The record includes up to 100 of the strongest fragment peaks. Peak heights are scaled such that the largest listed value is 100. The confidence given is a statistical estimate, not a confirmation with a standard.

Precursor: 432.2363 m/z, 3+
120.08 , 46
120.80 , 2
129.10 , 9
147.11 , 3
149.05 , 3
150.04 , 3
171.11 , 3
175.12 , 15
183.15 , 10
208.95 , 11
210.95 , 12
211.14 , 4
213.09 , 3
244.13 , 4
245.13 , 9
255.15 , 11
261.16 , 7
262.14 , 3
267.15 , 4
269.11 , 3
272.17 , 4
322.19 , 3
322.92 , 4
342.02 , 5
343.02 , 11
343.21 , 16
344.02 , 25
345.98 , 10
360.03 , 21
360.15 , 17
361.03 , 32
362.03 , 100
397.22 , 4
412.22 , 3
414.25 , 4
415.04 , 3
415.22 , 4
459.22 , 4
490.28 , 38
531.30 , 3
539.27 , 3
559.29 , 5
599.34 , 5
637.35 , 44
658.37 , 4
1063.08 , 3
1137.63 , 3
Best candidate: KAPDFVFFAPR (99%)
PTMs: none; Chemical formula: C64H91N15O14; Precursor error: +0.1 ppm; Matched intensity: 38%; Bonds covered: 7 of 10; Observed mass: 1293.687 Da
Explained peaks: 120.08 Imm-F | 175.12 y1 | 255.15 y2-NH3 | 272.17 y2 | 343.21 y3 | 360.15 internal-PDF | 412.22 b4 | 459.22 internal-PDFV | 490.28 y4 | 559.29 b5 | 637.35 y5

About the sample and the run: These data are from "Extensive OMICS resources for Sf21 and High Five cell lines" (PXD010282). Species listed for the study: Spodoptera frugiperda and Trichoplusia ni. Conditions of this sample: strain: High Five; material: cells; extract: tryptic peptides, high pH reversed-phase prefractionated; method: MaxQuant Andromeda peak list, HCD FTMS. The proteins had been digested by trypsin. Peaks come from MaxQuant's processed lists, in which most multiply charged fragments are given as 1+.